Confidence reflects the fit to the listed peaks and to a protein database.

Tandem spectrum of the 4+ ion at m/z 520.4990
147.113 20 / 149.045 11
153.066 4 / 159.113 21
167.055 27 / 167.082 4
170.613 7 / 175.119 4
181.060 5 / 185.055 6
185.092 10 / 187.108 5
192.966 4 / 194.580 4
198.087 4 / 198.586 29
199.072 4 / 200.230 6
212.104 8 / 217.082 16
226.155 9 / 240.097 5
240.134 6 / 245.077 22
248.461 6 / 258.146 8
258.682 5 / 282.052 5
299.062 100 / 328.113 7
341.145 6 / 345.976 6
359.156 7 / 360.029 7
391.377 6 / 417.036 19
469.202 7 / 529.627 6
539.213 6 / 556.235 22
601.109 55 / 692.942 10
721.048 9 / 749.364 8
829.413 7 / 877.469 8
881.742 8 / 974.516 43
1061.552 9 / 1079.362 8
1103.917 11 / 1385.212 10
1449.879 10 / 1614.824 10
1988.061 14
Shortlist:
1) QTEQSVDETSPKDETKEK	90%
Mass error: +0.8 ppm
Bonds covered: 6 of 17
Taxon: Schistosoma mansoni
Order not fixed by the main ion series: Q1-E3, Q4-T9, D13-E17
Peak annotations: 147.113 y1, 749.364 y6, 877.469 y7, 974.516 y8, 1061.552 y9, 359.156 b3, 258.146 y2-H2O, 212.104 b2-H2O, 341.145 b3-H2O, 469.202 b4-H2O, 556.235 b5-H2O

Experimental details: Taxon: Schistosoma mansoni. The sample: material: esophageal fragment; time: adult, 45 days after mouse infection. The digesting enzyme was trypsin.